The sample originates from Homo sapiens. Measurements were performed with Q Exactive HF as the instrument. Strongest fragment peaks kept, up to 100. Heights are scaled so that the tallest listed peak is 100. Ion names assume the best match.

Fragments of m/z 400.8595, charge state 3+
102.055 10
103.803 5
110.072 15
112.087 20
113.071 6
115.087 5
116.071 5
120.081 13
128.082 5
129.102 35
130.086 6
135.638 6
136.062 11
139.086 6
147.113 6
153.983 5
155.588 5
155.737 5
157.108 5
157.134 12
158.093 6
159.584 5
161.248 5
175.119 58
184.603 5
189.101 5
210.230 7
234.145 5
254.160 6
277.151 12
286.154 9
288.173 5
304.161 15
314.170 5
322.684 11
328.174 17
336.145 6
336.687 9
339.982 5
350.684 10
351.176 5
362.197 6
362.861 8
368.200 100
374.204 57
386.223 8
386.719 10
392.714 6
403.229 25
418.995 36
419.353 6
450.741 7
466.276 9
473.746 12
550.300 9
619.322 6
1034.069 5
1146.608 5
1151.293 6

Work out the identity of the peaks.
102.055 (imm(E)), 112.087 (imm(R-NH3)), 120.081 (imm(F)), 157.108 (b2 2+), 158.093 (y1-NH3), 175.119 (y1), 277.151 (b6-H3PO4 2+), 286.154 (y2-H2O), 304.161 (y2), 328.174 (internal RGGG), 350.684 (b7-H3PO4 2+), 368.200 (prec-H3PO4 3+), 403.229 (y3), 473.746 (y9-H3PO4 2+), 550.300 (y4), 619.322 (y5-H3PO4)

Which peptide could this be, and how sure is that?
RRGGGS[Phospho]FVER
Estimated confidence: 0.99